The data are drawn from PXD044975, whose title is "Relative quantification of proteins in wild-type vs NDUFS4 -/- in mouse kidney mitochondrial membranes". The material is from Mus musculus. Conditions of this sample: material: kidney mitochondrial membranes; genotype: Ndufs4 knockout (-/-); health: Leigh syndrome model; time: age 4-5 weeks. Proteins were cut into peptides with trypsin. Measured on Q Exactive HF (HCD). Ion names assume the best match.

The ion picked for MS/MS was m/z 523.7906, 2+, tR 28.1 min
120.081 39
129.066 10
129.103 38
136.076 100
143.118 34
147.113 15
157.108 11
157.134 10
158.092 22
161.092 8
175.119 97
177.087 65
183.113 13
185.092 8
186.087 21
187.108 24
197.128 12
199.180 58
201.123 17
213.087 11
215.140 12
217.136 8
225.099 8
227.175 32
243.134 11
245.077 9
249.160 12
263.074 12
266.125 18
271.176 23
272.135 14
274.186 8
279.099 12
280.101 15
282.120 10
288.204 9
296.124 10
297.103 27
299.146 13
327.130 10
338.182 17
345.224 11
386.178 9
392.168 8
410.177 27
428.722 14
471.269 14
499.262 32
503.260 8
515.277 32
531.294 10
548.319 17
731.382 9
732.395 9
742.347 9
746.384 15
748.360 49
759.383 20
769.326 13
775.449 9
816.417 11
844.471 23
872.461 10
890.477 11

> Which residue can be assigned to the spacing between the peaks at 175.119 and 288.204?
For a gap of 113.085, the match is leucine or isoleucine (L/I), with residue mass 113.084.

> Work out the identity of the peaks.
y1 +R 175.119, y2 +L 288.204, y4 +PY 548.319, y6 +NI 775.449, y7 +D 890.477, b2 +RD 272.135, b3 +N 386.178, b4 +I 499.262, b6 +PY 759.383, b7 +L 872.461, y1-H2O 157.108, y1-NH3 158.092, y2-NH3 271.176, y4-NH3 531.294, b6-NH3 742.347, a4 471.269, a6 731.382, a7 844.471, p-NH3++ 515.277, imm. Y 136.076

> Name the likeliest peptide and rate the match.
1. RDNIPYLR - almost certain, 99%